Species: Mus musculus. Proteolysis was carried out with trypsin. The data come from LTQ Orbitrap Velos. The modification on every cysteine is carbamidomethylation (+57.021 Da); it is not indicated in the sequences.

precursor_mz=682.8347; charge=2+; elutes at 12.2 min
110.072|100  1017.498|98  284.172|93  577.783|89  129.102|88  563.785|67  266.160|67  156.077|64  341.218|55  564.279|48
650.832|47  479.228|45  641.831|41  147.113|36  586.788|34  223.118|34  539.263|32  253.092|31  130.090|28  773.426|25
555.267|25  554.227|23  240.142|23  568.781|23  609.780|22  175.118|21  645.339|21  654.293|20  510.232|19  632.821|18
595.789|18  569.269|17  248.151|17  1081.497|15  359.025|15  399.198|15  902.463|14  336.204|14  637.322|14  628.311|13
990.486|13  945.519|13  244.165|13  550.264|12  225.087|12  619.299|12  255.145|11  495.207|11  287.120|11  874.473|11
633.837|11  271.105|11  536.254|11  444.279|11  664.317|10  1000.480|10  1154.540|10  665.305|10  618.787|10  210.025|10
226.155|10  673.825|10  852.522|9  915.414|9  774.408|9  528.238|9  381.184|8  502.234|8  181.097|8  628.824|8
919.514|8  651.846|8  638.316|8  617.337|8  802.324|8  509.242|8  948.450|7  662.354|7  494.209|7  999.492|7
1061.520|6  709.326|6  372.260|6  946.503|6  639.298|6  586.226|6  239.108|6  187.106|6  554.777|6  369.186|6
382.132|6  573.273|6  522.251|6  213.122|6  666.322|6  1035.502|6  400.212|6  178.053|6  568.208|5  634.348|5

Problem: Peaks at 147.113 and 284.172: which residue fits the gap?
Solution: A gap of 137.059 fits histidine (H), residue mass 137.059.

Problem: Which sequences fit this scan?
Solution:
1) M[Oxidation]RLYEKEDHK, probability 99%

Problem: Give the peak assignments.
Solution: 110.072 (imm H); 1017.498 (b8-CH4SO); 284.172 (y2); 129.102 (y1-H2O); 266.160 (y2-H2O); 650.832 (parent-CH4SO^2+); 147.113 (y1); 773.426 (b6-CH4SO); 609.780 (b9^2+); 645.339 (b5-CH4SO); 510.232 (y4-H2O); 1081.497 (b8); 399.198 (y3); 287.120 (b2-NH3); 673.825 (parent-H2O^2+); 528.238 (y4); 381.184 (y3-H2O); 948.450 (y7); 1061.520 (y8); 709.326 (b5)

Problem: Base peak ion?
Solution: The peak at m/z 110.072 comes from imm H, that is, the immonium ion of histidine.